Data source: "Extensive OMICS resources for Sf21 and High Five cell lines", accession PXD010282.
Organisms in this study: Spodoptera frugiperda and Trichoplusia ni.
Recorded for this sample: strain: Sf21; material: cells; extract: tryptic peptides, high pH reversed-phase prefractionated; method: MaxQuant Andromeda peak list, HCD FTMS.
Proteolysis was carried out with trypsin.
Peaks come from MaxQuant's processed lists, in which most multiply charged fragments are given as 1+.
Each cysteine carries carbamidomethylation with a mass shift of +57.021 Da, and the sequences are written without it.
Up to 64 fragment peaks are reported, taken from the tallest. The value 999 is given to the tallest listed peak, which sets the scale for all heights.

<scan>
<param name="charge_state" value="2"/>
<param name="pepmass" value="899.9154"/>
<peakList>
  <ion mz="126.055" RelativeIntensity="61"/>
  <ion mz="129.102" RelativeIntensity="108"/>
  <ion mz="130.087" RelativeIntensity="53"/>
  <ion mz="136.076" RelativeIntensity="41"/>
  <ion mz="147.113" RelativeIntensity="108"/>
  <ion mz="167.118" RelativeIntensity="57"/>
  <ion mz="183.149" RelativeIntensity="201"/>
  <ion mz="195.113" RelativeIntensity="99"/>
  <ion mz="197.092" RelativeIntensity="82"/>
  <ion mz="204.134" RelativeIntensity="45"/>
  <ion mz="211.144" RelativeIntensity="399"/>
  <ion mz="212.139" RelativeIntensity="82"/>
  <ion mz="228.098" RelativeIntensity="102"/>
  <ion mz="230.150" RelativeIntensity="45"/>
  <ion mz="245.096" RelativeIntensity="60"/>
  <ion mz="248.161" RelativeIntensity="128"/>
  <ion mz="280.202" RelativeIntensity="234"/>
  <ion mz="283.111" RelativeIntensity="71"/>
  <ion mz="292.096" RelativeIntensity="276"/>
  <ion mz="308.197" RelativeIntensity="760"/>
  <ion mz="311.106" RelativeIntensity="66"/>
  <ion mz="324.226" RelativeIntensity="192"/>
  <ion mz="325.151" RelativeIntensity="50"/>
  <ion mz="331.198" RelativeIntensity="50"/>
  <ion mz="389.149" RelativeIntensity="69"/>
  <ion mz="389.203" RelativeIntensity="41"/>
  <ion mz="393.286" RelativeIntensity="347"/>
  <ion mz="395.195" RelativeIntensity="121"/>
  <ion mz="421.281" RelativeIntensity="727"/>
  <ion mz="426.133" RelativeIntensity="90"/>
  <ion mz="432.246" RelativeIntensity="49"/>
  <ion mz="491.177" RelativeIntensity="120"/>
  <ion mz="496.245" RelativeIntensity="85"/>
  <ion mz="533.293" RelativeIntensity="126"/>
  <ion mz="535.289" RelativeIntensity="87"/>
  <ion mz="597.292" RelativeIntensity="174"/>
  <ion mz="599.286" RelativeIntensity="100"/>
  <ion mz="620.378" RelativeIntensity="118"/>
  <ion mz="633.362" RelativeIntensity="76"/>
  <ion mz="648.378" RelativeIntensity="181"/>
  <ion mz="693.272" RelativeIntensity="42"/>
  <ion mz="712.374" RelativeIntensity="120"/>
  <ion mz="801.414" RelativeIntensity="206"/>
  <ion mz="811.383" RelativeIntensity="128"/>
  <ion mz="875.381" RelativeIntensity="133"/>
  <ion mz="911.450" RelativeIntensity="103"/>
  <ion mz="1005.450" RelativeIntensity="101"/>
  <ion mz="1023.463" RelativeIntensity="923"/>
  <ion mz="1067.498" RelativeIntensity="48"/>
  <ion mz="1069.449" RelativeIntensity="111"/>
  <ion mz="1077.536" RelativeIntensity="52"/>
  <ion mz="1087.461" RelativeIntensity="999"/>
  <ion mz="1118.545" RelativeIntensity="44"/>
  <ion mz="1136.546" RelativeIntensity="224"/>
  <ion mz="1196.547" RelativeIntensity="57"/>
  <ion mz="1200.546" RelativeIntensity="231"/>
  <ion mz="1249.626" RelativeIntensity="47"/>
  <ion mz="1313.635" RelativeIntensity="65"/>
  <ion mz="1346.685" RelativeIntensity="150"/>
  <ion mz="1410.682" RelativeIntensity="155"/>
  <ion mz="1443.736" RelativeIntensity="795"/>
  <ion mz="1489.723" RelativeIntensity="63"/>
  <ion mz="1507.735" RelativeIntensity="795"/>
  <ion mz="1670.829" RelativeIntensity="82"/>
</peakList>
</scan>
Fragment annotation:
147.113 y1
248.161 y2
395.195 y3
496.245 y4
597.292 y5
875.381 y7
1087.461 y9
1200.546 y10
1313.635 y11
1410.682 y12
1507.735 y13
292.096 b3
389.149 b4
599.286 b6
712.374 b7
129.102 y1-H2O
130.087 y1-NH3
230.150 y2-H2O
331.198 y3-CH4SO
432.246 y4-CH4SO
533.293 y5-CH4SO
811.383 y7-CH4SO
1023.463 y9-CH4SO
1069.449 y9-H2O
1136.546 y10-CH4SO
1249.626 y11-CH4SO
1346.685 y12-CH4SO
1443.736 y13-CH4SO
1489.723 y13-H2O
228.098 b3-CH4SO
325.151 b4-CH4SO
535.289 b6-CH4SO
308.197 PPI internal
324.226 PII internal
421.281 PPII internal
491.177 PDYD internal
633.362 PPIIPD internal
693.272 PDYDTT internal
136.076 immonium Y
Leading candidate: SGM(ox)PPIIPDYDTTM(ox)TK - near certain, 99%
Formula: C77H123N17O28S2
Calculated mass: 1797.8165 Da
Precursor mass error: -0.1 ppm
Explained intensity: 75%
Neutral mass: 1797.816 Da